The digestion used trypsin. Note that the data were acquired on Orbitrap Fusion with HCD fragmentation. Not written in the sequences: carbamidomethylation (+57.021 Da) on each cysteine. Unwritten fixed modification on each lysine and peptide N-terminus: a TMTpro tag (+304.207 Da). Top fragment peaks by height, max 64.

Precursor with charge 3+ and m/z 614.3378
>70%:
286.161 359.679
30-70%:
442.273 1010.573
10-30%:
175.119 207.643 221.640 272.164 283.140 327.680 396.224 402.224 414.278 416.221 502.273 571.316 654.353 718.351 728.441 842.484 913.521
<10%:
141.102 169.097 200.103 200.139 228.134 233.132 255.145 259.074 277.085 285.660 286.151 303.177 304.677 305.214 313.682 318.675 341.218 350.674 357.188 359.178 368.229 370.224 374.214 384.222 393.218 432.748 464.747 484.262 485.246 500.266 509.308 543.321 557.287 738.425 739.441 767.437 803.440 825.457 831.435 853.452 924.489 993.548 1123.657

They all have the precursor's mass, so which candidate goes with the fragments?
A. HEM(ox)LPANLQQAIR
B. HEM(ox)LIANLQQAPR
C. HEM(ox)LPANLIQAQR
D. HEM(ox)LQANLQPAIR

Option C: HEM(ox)LPANLIQAQR.

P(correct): 99%
Assignments: 359.679 is b3^2+; 286.161 is b2^2+; 1010.573 is y9; 442.273 is b1; 571.316 is b2; 221.640 is b1^2+; 842.484 is y7; 283.140 is int(PAN); 913.521 is y8; 502.273 is y4; 416.221 is b4^2+; 175.119 is y1; 654.353 is b3-CH4SO; 396.224 is int(LPAN); 718.351 is b3; 728.441 is y6; 414.278 is a1; 374.214 is y3; 169.097 is int(PA); 831.435 is b4; 141.102 is int(PA-CO); 993.548 is y9-NH3; 767.437 is b4-CH4SO; 485.246 is y4-NH3; 350.674 is b3-H2O^2+; 557.287 is b7^2+; 277.085 is int(EM(ox)); 803.440 is a4; 305.214 is intact tag; 464.747 is b5^2+; 286.151 is y2-NH3; 200.139 is int(NL-CO); 303.177 is y2; 825.457 is y7-NH3; 357.188 is y3-NH3; 1123.657 is y10; 259.074 is int(EM(ox)-H2O); 509.308 is int(PANLI); 200.103 is int(QA); 228.134 is int(NL); 500.266 is b6^2+; 484.262 is y4-H2O; 543.321 is a2; 341.218 is int(NLI)